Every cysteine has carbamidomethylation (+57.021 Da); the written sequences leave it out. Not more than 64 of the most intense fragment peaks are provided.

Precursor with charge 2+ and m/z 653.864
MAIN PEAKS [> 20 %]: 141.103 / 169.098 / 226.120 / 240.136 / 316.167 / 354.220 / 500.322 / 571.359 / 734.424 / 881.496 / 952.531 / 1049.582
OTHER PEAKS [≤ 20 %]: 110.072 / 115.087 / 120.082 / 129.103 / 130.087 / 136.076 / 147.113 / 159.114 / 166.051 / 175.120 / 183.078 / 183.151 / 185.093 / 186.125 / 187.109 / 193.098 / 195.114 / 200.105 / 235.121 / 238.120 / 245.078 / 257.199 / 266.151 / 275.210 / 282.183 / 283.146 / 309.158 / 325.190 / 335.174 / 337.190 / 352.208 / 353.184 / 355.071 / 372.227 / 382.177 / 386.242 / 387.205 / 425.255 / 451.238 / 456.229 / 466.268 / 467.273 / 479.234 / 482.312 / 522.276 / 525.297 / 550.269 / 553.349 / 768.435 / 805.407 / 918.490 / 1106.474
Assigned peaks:
y1 +K 147.113
y2 +K 275.210
y4 +PQ 500.322
y5 +A 571.359
y6 +Y 734.424
y7 +F 881.496
y8 +A 952.531
y9 +P 1049.582
y9^2+ 525.297
b2 +VS 187.109
y1-H2O 129.103
y1-NH3 130.087
y2-H2O 257.199
y3-NH3 386.242
y4-H2O 482.312
b2-H2O 169.098
b3-H2O 240.136
b4-H2O 337.190
a2 159.114
int(PQ) 226.120
int(PAF) 316.167
int(AFY) 382.177
int(APAF) 387.205
int(APQK) 425.255
int(PAFY) 479.234
int(PAFYA) 550.269
immonium F 120.082
immonium Y 136.076
Hits:
1. VSAPAFYAPQKK, 99%
Formula: C62H95N15O16; Backbone bonds with an ion: 9 of 11; Protein match: Zyxin (ZYX, Q15942); Location: 14-25; Neutral mass: 1305.713 Da; Residues whose order the peaks leave open: V1-S2, P9-Q10

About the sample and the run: The sample was taken from Homo sapiens. Fragmentation used: HCD.